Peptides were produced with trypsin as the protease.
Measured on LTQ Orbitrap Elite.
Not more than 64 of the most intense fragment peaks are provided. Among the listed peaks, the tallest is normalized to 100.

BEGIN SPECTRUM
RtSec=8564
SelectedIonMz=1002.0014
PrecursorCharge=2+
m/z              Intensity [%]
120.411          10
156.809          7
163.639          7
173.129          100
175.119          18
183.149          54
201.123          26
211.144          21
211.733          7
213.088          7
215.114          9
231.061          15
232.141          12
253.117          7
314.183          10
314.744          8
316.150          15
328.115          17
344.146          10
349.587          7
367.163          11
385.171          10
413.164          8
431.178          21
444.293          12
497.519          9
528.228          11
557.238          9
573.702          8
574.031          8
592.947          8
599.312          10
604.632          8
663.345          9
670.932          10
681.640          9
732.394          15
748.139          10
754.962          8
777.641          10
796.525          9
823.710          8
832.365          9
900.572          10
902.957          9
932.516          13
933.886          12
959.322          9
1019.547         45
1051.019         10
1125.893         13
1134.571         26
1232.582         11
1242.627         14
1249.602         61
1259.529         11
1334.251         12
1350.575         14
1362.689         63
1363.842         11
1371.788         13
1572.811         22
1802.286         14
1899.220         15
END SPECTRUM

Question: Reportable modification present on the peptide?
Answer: Negative.

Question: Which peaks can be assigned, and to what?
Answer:
175.12 → y1+
232.14 → y2+
444.29 → y4+
732.39 → y8+
932.52 → y10+
1019.55 → y11+
1134.57 → y12+
1249.60 → y13+
1362.69 → y14+
1572.81 → y16+
201.12 → b2+
316.15 → b3+
431.18 → b4+
528.23 → b5+
215.11 → y2-NH3+
314.18 → y3-NH3+
1232.58 → y13-NH3+
413.16 → b4-H2O+
173.13 → a2+
183.15 → int PI-CO
211.14 → int PI
213.09 → int DP
231.06 → int DD
328.12 → int DDP
344.15 → int LDD

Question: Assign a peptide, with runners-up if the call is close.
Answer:
* SLDDPIIDDSSLGGSSLVGR	99%

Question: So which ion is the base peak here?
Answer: Peak m/z 173.129 -> a2+: the first 2 residues (SL), charge 1+, minus CO.

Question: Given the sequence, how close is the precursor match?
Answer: Computed m/z 1002.0000, giving +1.4 ppm error.